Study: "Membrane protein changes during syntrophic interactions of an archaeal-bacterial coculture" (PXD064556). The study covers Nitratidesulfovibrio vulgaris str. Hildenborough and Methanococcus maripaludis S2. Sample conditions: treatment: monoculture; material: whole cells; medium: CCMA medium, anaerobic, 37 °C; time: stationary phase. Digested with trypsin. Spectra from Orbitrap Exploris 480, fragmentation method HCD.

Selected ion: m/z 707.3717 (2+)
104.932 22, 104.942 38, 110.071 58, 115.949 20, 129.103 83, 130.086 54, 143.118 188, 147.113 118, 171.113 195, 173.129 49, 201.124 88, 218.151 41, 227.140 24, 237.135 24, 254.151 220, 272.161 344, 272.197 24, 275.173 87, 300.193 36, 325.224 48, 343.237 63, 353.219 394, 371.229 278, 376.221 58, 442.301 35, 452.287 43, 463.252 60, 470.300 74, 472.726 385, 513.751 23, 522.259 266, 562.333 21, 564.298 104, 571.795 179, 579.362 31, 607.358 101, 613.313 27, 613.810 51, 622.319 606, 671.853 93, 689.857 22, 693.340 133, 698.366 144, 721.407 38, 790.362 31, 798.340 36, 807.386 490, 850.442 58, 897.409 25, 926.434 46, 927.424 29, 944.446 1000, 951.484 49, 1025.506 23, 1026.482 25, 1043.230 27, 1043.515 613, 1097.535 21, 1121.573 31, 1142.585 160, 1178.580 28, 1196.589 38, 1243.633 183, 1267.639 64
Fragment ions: 147.11 is y1, 218.15 is y2, 275.17 is y3, 376.22 is y4, 463.25 is y5, 564.30 is y6, 693.34 is y7, 807.39 is y8, 944.45 is y9, 472.73 is y9^2, 1043.52 is y10, 522.26 is y10^2, 1142.59 is y11, 571.80 is y11^2, 1243.63 is y12, 622.32 is y12^2, 671.85 is y13^2, 171.11 is b2, 272.16 is b3, 371.23 is b4, 470.30 is b5, 607.36 is b6, 721.41 is b7, 850.44 is b8, 951.48 is b9, 1196.59 is b12, 1267.64 is b13, 129.10 is y1-H2O, 130.09 is y1-NH3, 201.12 is y2-NH3, 790.36 is y8-NH3, 926.43 is y9-H2O, 927.42 is y9-NH3, 1025.51 is y10-H2O, 1026.48 is y10-NH3, 513.75 is y10-NH3^2, 613.31 is y12-H2O^2, 613.81 is y12-NH3^2, 254.15 is b3-H2O, 353.22 is b4-H2O, 452.29 is b5-H2O, 1121.57 is b11-H2O, 1178.58 is b12-H2O, 143.12 is a2, 343.24 is a4, 442.30 is a5, 579.36 is a6, 698.37 is parent-H2O^2, 237.14 is VH internal, 300.19 is VTV internal, 110.07 is imm. H
Likeliest peptide: AVTVVHNETSTGAK
Confidence: very strong
Also possible: none found
Chemical formula: C59H100N18O22 | Theoretical neutral mass: 1412.7260 Da | Precursor mass error: +2.0 ppm | Matched intensity: 95% | Protein match: Aspartate aminotransferase (aspC, Q6M080) | Residues: 135-148 | Species: Methanococcus maripaludis | Stretches of unproven order: none